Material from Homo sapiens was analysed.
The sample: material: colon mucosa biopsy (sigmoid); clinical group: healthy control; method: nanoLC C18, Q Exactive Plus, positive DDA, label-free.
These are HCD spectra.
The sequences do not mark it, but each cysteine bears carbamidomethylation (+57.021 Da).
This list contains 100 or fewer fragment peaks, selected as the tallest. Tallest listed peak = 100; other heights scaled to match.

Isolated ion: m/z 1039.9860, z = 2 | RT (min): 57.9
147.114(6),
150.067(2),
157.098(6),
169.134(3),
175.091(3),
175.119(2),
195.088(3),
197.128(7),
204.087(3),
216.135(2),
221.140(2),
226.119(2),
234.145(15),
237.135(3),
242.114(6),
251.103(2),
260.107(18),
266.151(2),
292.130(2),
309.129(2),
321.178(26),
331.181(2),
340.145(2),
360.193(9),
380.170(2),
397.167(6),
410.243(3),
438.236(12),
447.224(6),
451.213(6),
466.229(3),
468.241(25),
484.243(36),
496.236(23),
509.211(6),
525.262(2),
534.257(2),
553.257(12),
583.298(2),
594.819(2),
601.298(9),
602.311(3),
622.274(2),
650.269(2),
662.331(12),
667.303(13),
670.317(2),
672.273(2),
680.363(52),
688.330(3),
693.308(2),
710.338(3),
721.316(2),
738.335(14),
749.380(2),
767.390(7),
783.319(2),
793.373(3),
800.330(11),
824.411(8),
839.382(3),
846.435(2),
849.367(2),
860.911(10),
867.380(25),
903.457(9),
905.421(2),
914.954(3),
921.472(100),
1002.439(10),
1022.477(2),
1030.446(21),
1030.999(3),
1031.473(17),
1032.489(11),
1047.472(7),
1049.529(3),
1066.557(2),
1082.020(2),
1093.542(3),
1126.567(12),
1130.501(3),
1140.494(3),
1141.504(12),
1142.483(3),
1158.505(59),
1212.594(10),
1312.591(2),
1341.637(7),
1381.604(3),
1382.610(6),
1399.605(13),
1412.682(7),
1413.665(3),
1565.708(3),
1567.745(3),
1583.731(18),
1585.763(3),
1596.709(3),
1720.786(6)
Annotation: 147.114 y1+ +K, 234.145 y2+ +S, 321.178 y3+ +S, 484.243 y4+ +Y, 680.363 y6+ +PV, 767.390 y7+ +S, 824.411 y8+ +G, 921.472 y9+ +P, 1049.529 y10+ +Q, 525.262 y10++, 1212.594 y11+ +Y, 1341.637 y12+ +E, 1412.682 y13+ +A, 1583.731 y15+ +GN, 1720.786 y16+ +H, 860.911 y16++, 260.107 b2+ +VC, 496.236 b4+ +VH, 553.257 b5+ +G, 667.303 b6+ +N, 738.335 b7+ +A, 867.380 b8+ +E, 1030.446 b9+ +Y, 1158.505 b10+ +Q, 1312.591 b12+ +PG, 1399.605 b13+ +S, 216.135 y2-H2O+, 466.229 y4-H2O+, 749.380 y7-H2O+, 903.457 y9-H2O+, 1032.489 y10-NH3+, 1565.708 y15-H2O+, 650.269 b6-NH3+, 721.316 b7-NH3+, 849.367 b8-H2O+, 1140.494 b10-H2O+, 1381.604 b13-H2O+, 331.181 a3+, 468.241 a4+, 710.338 a7+, 839.382 a8+, 1130.501 a10+, 1031.473 p-NH3++, 169.134 internal-PV-CO, 195.088 internal-HG, 197.128 internal-PV, 226.119 internal-QP, 237.135 internal-VH, 242.114 internal-PGS, 251.103 internal-YS, 292.130 internal-YQ, 309.129 internal-HGN, 360.193 internal-PVY, 380.170 internal-HGNA, 397.167 internal-CVH, 438.236 internal-PGSPV, 447.224 internal-SPVY, 534.257 internal-PVYSS, 601.298 internal-PGSPVY
First choice: VCVHGNAEYQPGSPVYSSK (confident, 99%)
Modified residues: only the fixed ones
Calculated mass: 2077.9527 Da
Precursor mass error: +2.3 ppm
Intensity explained: 81%
Protein: Mucin-2 (MUC2, Q02817)
Residues: 5035-5053
Neutral mass: 2077.957 Da